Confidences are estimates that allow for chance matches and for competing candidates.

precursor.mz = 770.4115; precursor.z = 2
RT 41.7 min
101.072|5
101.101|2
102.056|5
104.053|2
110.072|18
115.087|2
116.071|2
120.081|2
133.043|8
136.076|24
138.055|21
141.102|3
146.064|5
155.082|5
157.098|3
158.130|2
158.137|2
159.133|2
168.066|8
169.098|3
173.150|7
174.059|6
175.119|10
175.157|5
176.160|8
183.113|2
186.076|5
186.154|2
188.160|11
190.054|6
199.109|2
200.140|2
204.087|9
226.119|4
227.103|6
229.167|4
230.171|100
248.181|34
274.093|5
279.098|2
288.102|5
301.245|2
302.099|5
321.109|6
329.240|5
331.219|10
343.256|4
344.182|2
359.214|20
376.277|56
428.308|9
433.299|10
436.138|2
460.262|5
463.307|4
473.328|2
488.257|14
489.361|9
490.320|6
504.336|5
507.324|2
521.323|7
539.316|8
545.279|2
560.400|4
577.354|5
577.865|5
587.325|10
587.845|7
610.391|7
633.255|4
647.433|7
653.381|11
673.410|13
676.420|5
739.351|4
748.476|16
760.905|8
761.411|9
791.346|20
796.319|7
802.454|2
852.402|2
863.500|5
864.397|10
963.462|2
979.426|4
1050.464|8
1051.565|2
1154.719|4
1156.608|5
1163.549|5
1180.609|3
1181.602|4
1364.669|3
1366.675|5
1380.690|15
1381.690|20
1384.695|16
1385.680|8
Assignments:
E immonium	102.056
M immonium	104.053
intact tag	230.171
a1	331.219
b1	359.214
y1	376.277
a2	460.262
b2	488.257
y2	489.361
b3	545.279
y3	560.400
y4	647.433
y5	748.476
parent-18(2+)	760.905
parent-18(2+) M+1	761.411
b5	791.346
y6	863.500
b7	979.426
b8	1050.464
y8	1051.565
b9	1163.549
y9	1180.609
Candidates:
1. (tmt)-EEGMDTSAIK(tmt) via the M+1 peak - 90%
Mods: a TMT 6/10/11-plex tag on the N-terminus and a TMT 6/10/11-plex tag on K10
Chemical formula: C59[13C]8H113N13[15N]2O23S
Monoisotopic mass: 1537.8064 Da
Matched intensity: 38%
Bond coverage: 9 of 9
Order not shown by the fragments: none
Probable co-eluting peptide: (tmt)-EENFDVNSK(tmt) [z=2] - y2 463.307, y3 577.354, y4 676.420, b5 864.397, b6 963.462, y8 1181.602

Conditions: Organism of origin: Oreochromis niloticus niloticus. Tissue lysis in urea/SDS, reduction, alkylation, trypsin digestion, TMT labelling, pooling, high-pH reversed-phase fractionation, then nanoLC C18 with Q Exactive MS/MS (m/z 350-1300). enzyme=trypsin. Which instrument and fragmentation? Q Exactive and HCD.